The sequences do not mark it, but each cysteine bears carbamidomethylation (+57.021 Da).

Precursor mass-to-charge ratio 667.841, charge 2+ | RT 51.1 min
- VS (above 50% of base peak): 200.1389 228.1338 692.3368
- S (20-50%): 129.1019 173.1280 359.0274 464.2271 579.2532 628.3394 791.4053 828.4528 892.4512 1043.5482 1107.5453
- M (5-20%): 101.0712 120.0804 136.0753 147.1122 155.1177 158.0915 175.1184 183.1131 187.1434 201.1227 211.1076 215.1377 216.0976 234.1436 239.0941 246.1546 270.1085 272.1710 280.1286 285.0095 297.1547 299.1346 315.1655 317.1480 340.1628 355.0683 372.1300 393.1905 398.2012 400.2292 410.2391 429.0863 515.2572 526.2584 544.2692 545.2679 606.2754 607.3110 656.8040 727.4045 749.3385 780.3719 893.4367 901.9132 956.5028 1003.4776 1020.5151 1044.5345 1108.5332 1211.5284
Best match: NLSQTVLN[Deamidated]AM[Oxidation]AR
Reliability: 99%
Elemental formula: C54H95N17O20S
Theoretical neutral mass: 1333.6660 Da
Backbone bonds with an ion: 10 of 11
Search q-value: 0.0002
Neutral mass: 1333.667 Da
Assignments:
immonium Q: 101.0712
y1-17: 158.0915
int(LS-28): 173.1280
y1: 175.1184
int(LS-18): 183.1131
a2: 200.1389
int(LS): 201.1227
b2-17: 211.1076
int(SQ): 216.0976
b2: 228.1338
y2: 246.1546
b3-18: 297.1547
b3: 315.1655
y3: 393.1905
y4-64: 400.2292
y4: 464.2271
y5-64: 515.2572
b5-18: 526.2584
b5: 544.2692
y10-18^2: 545.2679
y5: 579.2532
y6-64: 628.3394
y6: 692.3368
y7-64: 727.4045
y7: 791.4053
y8-64: 828.4528
y8: 892.4512
y9-17: 1003.4776
y9: 1020.5151
y10-64: 1043.5482
y10: 1107.5453

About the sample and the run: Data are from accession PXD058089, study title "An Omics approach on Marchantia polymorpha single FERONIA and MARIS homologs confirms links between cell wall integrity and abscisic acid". Sample source (organism): Marchantia polymorpha. The sample: run type: fraction series; material: thallus with rhizoids; pooled conditions: Tak-1, Tak-2, Mpfer-1, Mpmri-1; extract: strong cation exchange fractionation; fraction: SCX fraction 6. The digestion used trypsin. Setup: Q Exactive Plus, HCD.